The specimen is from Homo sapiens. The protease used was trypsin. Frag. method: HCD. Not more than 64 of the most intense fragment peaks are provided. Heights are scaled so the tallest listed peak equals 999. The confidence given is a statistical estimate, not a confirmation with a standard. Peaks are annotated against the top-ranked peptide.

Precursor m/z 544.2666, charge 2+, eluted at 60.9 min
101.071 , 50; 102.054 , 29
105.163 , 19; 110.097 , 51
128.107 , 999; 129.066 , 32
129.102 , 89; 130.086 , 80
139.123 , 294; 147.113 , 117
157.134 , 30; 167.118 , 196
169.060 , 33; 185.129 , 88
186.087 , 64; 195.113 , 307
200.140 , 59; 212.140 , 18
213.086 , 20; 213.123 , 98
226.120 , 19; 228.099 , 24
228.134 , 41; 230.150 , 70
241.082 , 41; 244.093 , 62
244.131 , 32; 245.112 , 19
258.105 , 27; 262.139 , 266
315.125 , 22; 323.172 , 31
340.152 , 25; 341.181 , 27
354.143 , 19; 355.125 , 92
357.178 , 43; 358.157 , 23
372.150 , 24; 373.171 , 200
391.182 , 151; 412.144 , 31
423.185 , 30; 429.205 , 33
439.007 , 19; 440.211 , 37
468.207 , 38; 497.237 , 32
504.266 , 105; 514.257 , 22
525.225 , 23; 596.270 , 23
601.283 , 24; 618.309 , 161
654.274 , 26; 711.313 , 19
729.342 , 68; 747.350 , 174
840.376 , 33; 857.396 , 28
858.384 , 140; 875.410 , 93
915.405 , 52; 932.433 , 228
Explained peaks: 101.071 = Imm-Q, 102.054 = Imm-E, 128.107 = a1, 129.102 = y1-H2O, 130.086 = y1-NH3, 147.113 = y1, 185.129 = a2, 186.087 = int(GQ), 195.113 = b2-H2O, 200.140 = int(NL-CO), 213.123 = b2, 228.134 = int(NL), 244.093 = int(EN), 244.131 = y2-H2O, 245.112 = y2-NH3, 262.139 = y2, 323.172 = b3-H2O, 341.181 = b3, 354.143 = int(QEN-H2O), 357.178 = int(ENL), 372.150 = int(QEN), 373.171 = y3-H2O, 391.182 = y3, 429.205 = y7-H2O(2+), 504.266 = y4, 601.283 = y5-NH3, 618.309 = y5, 729.342 = y6-H2O, 747.350 = y6, 857.396 = y7-H2O, 858.384 = y7-NH3, 875.410 = y7, 915.405 = y8-NH3, 932.433 = y8
First choice: (ac)-LGQENLEDK 99%
PTMs: acetylation on the N-terminus
Calculated mass: 1086.5193 Da
Precursor error: -0.6 ppm
Taxon: Homo sapiens
Residues whose order the peaks leave open: none